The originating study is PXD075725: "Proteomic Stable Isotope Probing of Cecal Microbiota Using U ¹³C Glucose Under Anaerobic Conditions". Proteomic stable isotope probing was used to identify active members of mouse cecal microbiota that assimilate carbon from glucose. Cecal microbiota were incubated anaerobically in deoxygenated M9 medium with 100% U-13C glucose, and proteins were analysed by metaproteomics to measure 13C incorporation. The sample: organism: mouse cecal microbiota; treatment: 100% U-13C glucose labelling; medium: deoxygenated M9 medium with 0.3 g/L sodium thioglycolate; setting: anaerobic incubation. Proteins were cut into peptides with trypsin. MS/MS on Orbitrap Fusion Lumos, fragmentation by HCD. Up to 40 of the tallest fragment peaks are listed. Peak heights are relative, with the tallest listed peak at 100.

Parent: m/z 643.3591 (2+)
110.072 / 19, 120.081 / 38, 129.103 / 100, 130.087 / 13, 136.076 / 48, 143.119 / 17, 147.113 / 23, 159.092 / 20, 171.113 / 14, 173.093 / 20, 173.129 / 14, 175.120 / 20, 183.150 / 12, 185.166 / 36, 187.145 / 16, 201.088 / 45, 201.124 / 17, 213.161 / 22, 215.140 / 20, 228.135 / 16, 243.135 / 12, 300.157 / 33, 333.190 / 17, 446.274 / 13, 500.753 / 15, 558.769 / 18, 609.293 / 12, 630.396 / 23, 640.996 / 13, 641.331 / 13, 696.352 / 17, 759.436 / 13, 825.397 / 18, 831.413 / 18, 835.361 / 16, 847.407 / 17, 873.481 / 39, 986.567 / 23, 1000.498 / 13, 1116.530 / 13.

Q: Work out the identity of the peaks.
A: 175.120 is y1, 333.190 is y3, 446.274 is y4, 630.396 is y6, 759.436 is y7, 873.481 is y8, 986.567 is y9, 201.088 is b2, 300.157 is b3, 173.093 is a2

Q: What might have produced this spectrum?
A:
#1 AEVLNEALISAR	99%

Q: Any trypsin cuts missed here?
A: No, none.

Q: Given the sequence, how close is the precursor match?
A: The theoretical m/z is 643.3592, which gives an error of -0.1 ppm.

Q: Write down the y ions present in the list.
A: y1, y3, y4, y6, y7, y8 and y9.

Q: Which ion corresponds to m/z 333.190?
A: You are looking at y3 at m/z 333.190, which corresponds to the last 3 residues (SAR), charge 1+.